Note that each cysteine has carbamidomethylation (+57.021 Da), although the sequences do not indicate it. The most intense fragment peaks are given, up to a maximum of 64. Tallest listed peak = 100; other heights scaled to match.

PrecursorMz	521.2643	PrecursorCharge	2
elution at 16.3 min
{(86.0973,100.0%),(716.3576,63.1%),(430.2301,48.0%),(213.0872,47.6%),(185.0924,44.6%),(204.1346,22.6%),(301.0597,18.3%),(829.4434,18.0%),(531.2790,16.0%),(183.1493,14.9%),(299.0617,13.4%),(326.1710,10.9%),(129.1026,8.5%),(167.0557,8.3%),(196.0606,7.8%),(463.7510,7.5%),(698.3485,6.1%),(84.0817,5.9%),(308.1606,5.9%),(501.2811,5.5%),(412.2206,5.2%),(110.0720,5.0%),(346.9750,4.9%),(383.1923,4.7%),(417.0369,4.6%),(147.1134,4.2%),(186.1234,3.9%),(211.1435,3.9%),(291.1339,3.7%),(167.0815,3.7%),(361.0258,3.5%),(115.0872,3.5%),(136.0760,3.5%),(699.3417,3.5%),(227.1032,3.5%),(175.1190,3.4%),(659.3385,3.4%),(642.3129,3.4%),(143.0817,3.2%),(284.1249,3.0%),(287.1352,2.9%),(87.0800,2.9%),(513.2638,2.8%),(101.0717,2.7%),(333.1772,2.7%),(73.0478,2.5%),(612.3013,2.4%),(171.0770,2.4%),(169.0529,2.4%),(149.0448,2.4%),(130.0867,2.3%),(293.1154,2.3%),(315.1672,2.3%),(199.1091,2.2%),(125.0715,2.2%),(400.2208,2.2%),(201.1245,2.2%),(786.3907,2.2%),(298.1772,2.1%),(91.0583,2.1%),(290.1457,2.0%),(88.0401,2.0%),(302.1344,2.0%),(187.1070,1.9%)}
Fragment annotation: y1+ (147.1134); y2+ (204.1346); y3+ (333.1772); y4+ (430.2301); y5+ (531.2790); y6+ (659.3385); y7+ (716.3576); y8+ (829.4434); y9++ (463.7510); b2+ (213.0872); b3+ (326.1710); b4+ (383.1923); b6+ (612.3013); y1-H2O+ (129.1026); y1-NH3+ (130.0867); y2-H2O+ (186.1234); y2-NH3+ (187.1070); y3-H2O+ (315.1672); y4-H2O+ (412.2206); y5-H2O+ (513.2638); y6-NH3+ (642.3129); y7-H2O+ (698.3485); b3-H2O+ (308.1606); a1+ (88.0401); a2+ (185.0924); a3+ (298.1772); internal-PI-CO (183.1493); internal-TP (199.1091); internal-PI (211.1435); internal-PE (227.1032); internal-PEG (284.1249); internal-GQT (287.1352); internal-IGQT (400.2208); imm. K-NH3 (84.0817); imm. L/I (86.0973); imm. Q (101.0717)
Top candidate: DPIGQTPEGK
Reliability: 0.99
Elemental formula: C44H72N12O17; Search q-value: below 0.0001; Protein match: Aconitate hydratase (Pden_4301, A1BA21); Species: Paracoccus denitrificans

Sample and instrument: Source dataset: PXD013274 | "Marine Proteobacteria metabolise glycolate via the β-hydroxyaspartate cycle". organism=Paracoccus denitrificans PD1222. Proteins were digested with trypsin. Instrument = Q Exactive.